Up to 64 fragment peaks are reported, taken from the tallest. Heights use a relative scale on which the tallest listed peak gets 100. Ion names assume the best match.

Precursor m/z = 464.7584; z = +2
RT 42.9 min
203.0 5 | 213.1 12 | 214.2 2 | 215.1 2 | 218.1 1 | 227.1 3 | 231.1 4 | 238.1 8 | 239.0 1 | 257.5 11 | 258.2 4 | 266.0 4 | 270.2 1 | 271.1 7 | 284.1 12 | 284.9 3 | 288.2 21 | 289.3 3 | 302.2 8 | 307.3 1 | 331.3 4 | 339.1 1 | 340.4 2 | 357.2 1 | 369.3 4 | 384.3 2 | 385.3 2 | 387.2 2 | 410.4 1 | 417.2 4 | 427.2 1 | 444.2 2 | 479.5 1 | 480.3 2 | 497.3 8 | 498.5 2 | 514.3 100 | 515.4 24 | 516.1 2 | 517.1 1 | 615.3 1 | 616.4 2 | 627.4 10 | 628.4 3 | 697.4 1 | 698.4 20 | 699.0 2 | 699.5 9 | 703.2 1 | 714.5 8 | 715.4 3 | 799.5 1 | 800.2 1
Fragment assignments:
| m/z | ion |
|---|---|
| 514.3 | y4 |
| 257.5 | y4++ |
| 627.4 | y5 +I |
| 203.0 | b2 +MA |
| 302.2 | b3 +V |
| 284.1 | y2 or b3-H2O |
| 515.4 | y4 isotope |
| 628.4 | y5 isotope |
Best candidate: MAVIVMHK [95%]
Intensity explained: 50%; Cleavages seen: 3 of 7; Stretches of unproven order: M1-A2, V5-K8

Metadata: Sample from Arabidopsis thaliana. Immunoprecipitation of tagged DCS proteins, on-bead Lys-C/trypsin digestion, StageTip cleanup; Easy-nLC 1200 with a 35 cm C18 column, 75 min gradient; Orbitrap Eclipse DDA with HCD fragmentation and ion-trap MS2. Recorded for this sample: genotype: DCS5 overexpression (YFP tag); treatment: immunoprecipitation bait DCS5 (YFP tag). Protease used: trypsin. Fragmentation: HCD. The fragment scans are low resolution (about ±0.5 m/z).